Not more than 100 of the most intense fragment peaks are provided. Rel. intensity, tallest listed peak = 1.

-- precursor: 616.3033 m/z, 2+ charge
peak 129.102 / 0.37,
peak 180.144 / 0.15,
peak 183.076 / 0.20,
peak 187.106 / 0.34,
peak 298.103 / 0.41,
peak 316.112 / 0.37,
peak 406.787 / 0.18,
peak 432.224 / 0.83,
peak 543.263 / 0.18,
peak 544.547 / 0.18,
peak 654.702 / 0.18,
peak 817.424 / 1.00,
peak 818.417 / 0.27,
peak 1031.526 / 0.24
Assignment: EADVGTVQPGMK
Confidence in the match: strong
Runners-up: -
Modifications: none; Molecular formula: C51H86N14O19S; Matched intensity: 73%; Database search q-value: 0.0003; Protein: YknX-like beta-barrel domain-containing protein (CPZ25_001390, A0A4V1GLJ6)
Peaks accounted for:
ion	m/z
y8	817.42
y4	432.22
b3-H2O	298.10
b3	316.11
y1-H2O	129.10
y10	1031.53
b2-H2O	183.08
y5-NH3	543.26

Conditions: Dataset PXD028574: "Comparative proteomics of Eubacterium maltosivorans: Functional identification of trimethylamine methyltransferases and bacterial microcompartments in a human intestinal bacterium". The sample is from Eubacterium maltosivorans. Recorded for this sample: material: cells; medium: basal medium with 2.5 g/L peptone and 2.5 g/L yeast extract; treatment: carnitine; dose: 20 mM; time: late exponential phase. The digestion used trypsin. Instrument: Orbitrap Exploris 480; fragmentation: HCD.